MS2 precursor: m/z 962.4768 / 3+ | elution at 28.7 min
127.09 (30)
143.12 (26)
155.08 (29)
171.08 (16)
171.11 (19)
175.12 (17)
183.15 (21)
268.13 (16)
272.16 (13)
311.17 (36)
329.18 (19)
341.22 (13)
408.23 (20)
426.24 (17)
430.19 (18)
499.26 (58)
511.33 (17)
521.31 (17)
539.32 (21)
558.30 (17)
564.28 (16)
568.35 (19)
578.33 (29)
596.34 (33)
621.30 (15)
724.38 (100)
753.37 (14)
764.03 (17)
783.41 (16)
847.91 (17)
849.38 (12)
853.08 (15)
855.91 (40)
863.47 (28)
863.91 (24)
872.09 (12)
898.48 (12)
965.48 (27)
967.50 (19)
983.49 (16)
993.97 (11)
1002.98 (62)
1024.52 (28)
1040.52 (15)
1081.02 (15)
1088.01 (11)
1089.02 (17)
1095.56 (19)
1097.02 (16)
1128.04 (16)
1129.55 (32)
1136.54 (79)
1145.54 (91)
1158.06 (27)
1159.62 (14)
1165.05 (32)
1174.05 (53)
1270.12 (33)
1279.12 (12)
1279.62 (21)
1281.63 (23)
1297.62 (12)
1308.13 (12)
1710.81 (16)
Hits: {"GLTGPIGPP[+15.9949]GP[+15.9949]AGAP[+15.9949]GDKGEAGP[+15.9949]SGPAGPTGAR": 0.25, "GLTGPIGP[+15.9949]P[+15.9949]GPAGAP[+15.9949]GDKGEAGP[+15.9949]SGPAGPTGAR": 0.05, "something else": 0.70}
The peaks do not settle the modification site.
Annotation, taking the likeliest candidate: 1145.54 [y26²⁺], 1136.54 [y26-H2O²⁺], 1002.98 [y23-H2O²⁺], 1174.05 [y27²⁺], 855.91 [y19²⁺], 311.17 [b4-H2O], 1270.12 [y29-H2O²⁺], 596.34 [b7], 1165.05 [y27-H2O²⁺], 127.09 [int. GP-CO], 578.33 [b7-H2O], 155.08 [int. GP], 863.47 [b10], 965.48 [y11-H2O], 143.12 [a2], 539.32 [b6], 1279.62 [y29²⁺+i], 408.23 [b5-H2O], 171.11 [b2], 568.35 [a7], 329.18 [b4], 430.19 [int. DKGE], 521.31 [b6-H2O], 426.24 [b5], 511.33 [a6], 558.30 [y6], 175.12 [y1], 1710.81 [y19], 268.13 [int. GPP[+15.9949]], 783.41 [y9], 171.08 [int. P[+15.9949]G], 1097.02 [y25²⁺], 983.49 [y11], 1040.52 [y12], 272.16 [b3], 1297.62 [y15], 872.09 [y30³⁺], 1279.12 [y29²⁺], 1088.01 [y25-H2O²⁺]

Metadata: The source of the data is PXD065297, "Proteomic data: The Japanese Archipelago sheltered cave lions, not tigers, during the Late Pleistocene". The sample: organism: Panthera leo; material: bone; setting: modern museum specimen; extract: ammonium bicarbonate extraction, trypsin digestion. Proteins were subjected to digestion with trypsin. Instrument: Orbitrap Exploris 480; fragmentation: HCD.